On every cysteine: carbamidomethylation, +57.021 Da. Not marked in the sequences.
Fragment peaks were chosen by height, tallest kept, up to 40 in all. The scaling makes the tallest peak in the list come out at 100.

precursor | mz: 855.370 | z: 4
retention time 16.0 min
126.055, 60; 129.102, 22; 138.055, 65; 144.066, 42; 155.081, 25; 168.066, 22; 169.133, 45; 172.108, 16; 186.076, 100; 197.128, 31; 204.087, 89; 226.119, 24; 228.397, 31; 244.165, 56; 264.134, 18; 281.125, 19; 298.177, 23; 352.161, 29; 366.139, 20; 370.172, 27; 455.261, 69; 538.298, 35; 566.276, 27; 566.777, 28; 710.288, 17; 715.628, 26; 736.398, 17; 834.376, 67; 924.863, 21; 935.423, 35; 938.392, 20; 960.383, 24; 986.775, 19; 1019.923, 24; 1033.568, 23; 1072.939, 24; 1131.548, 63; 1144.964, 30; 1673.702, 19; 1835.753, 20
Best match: SGPGAANGNHDGHDDAKNQENEAPVTPTT[Phospho]PNPK via the M+1 peak
Confidence: 35%
Lower-ranked matches: SGPGAAN[Deamidated]GNHDGHDDAKNQENEAPVTPT[Phospho]TPNPK (confidence 10%)
Neutral mass: 3417.451 Da (M+1 peak)
Labelled peaks for the leading candidate:
* 129.102 = y1-18
* 226.119 = int(PGA)
* 244.165 = y2
* 281.125 = b4-18
* 298.177 = int(PVT)
* 352.161 = b5-18
* 370.172 = b5
* 455.261 = y4
* 538.298 = y5-98
* 566.276 = y10^2
* 566.777 = y10^2+i
* 736.398 = y7-98
* 834.376 = y7
* 935.423 = y8
* 960.383 = b11-18
* 1033.568 = y10-98
* 1131.548 = y10

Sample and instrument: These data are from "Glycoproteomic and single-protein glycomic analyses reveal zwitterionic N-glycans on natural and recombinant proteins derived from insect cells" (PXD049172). Organisms in this study: Spodoptera frugiperda and Trichoplusia ni. Qualitative glycoproteomic survey of the native N-glycoproteome of insect cell lines used for recombinant protein production, looking for non-human glycan features such as phosphorylcholine and glucuronic acid. Whole-cell tryptic digests were enriched for glycopeptides by ion-pairing HILIC, and individual fractions were analysed by LC-MS/MS. These runs are fractions of a single pooled Sf9 sample. Experimental condition: strain: Sf9; material: whole cell lysate; medium: IPL-41 medium without additives; time: 4 days; extract: tryptic glycopeptides, IP-HILIC enriched; fraction: IP-HILIC fraction 35. Digestion was done with trypsin. Acquisition instrument: Orbitrap Exploris 480.